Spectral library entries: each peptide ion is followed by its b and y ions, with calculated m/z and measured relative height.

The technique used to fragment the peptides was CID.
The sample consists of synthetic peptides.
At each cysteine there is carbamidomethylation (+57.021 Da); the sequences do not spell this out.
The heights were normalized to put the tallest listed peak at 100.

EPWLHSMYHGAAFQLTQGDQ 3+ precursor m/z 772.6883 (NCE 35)
262.103 5 y2
319.125 19 y3
447.183 32 y4
548.231 58 y5
655.293 11 b11^2
661.315 37 y6
663.325 4 b5
690.811 12 b12^2
718.334 18 y13^2
750.357 5 b6
764.346 5 b13^2
789.374 11 y7
828.375 46 b14^2
884.917 93 b15^2
895.899 2 y16^2
935.441 65 b16^2
936.442 26 y8
999.470 96 b17^2
1007.479 5 y9
1027.981 30 b18^2
1045.481 2 y18^2
1078.516 4 y10
1085.494 100 b19^2

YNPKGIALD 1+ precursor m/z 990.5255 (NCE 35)
488.271 2 y5
503.261 3 b4
560.283 5 b5
616.366 4 y6
673.367 55 b6
713.419 100 y7
744.404 35 b7
827.462 1 y8
857.488 70 b8

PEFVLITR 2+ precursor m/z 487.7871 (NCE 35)
175.119 4 y1
227.103 36 b2
276.167 9 y2
374.171 22 b3
374.739 6 y6^2
389.251 19 y3
439.261 2 y7^2
473.239 19 b4
502.335 37 y4
586.324 10 b5
601.403 31 y5
699.408 5 b6
748.472 100 y6
800.455 2 b7
877.514 12 y7

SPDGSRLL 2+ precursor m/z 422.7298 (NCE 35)
132.102 2 y1
185.092 25 b2
245.186 4 y2
300.119 23 b3
300.640 4 b6^2
330.687 6 y6^2
357.140 20 b4
379.214 100 y7^2
401.287 10 y3
488.319 10 y4
545.341 42 y5
600.274 5 b6
660.367 69 y6
713.358 8 b7
757.420 2 y7

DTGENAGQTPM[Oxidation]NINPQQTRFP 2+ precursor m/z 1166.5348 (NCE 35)
419.240 5 y3
520.288 15 y4
588.226 5 b6
645.247 1 b7
648.346 7 y5
729.862 3 y12^2
773.306 7 b8
776.405 4 y6
780.385 2 y13^2
872.925 10 y15^2
873.458 100 y7
874.354 63 b9
908.444 9 y16^2
965.465 11 y17^2
971.406 2 b10
987.501 76 y8
1029.987 1 y18^2
1035.469 15 b19^2
1058.497 11 y19^2
1100.585 42 y9
1109.003 53 b20^2
1118.442 3 b11
1214.628 9 y10
1232.485 2 b12
1345.569 29 b13
1361.663 2 y11
1458.716 54 y12
1459.612 68 b14
1559.763 21 y13
1684.723 2 b16
1687.822 2 y14
1744.844 6 y15
1812.782 5 b17
1815.881 2 y16
1913.829 2 b18

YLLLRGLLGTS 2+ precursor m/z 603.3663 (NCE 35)
207.098 3 y2
264.119 11 y3
277.155 17 b2
330.216 1 b5^2
358.726 22 b6^2
377.203 14 y4
390.239 12 b3
408.751 2 y8^2
415.268 6 b7^2
465.293 15 y9^2
471.810 33 b8^2
490.287 20 y5
500.321 8 b9^2
503.323 9 b4
521.835 9 y10^2
547.309 30 y6
550.845 65 b10^2
659.424 21 b5
703.410 22 y7
716.445 10 b6
816.494 28 y8
829.529 54 b7
929.578 45 y9
942.614 100 b8
999.635 15 b9
1042.662 1 y10
1100.683 2 b10

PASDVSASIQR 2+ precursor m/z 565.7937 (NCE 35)
169.097 5 b2
175.119 2 y1
256.129 9 b3
303.178 5 y2
371.156 32 b4
416.262 7 y3
470.225 30 b5
481.749 1 y9^2
503.294 27 y4
517.267 1 y10^2
557.257 96 b6
574.331 26 y5
628.294 7 b7
661.363 100 y6
715.326 3 b8
760.431 36 y7
828.410 2 b9
875.458 15 y8
956.468 4 b10
962.490 68 y9
1033.527 13 y10

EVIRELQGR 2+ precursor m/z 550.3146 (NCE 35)
175.119 10 y1
229.118 10 b2
232.140 12 y2
342.202 4 b3
360.199 12 y3
370.719 2 b6^2
379.717 8 y6^2
434.748 8 b7^2
436.259 18 y7^2
463.259 6 b8^2
473.283 44 y4
485.793 100 y8^2
498.303 18 b4
602.326 36 y5
627.346 20 b5
740.430 16 b6
758.427 6 y6
868.489 22 b7
925.510 26 b8
970.579 10 y8